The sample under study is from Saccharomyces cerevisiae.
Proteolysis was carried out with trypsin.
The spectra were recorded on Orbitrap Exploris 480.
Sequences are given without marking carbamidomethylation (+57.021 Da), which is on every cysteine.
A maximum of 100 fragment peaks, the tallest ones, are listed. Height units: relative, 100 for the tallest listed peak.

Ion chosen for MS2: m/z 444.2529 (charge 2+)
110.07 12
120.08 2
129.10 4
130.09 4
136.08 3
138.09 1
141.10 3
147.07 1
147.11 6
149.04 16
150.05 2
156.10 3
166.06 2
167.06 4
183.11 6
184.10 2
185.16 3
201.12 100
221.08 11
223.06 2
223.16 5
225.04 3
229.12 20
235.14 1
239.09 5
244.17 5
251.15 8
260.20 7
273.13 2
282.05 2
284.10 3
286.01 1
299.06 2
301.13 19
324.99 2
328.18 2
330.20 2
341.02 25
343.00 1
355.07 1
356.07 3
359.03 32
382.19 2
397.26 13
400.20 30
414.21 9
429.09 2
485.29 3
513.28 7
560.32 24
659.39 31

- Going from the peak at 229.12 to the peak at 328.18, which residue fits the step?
  The distance between the peaks is 99.06, which fits the residue mass of valine (V), 99.07.

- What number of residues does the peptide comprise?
  Number of residues: 7.

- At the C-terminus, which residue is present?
  K, lysine.

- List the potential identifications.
  DLVYHIK
Confidence: 95%
Not ruled out: nothing close

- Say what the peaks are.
  110.07 (imm(H)), 129.10 (y1-H2O), 130.09 (y1-NH3), 136.08 (imm(Y)), 147.11 (y1), 201.12 (a2), 223.16 (int. HI-CO), 229.12 (b2), 251.15 (int. HI), 260.20 (y2), 273.13 (int. YH-CO), 301.13 (int. YH), 328.18 (b3), 330.20 (y5²⁺), 397.26 (y3), 400.20 (int. VYH), 414.21 (int. YHI), 513.28 (int. LVYH), 560.32 (y4), 659.39 (y5)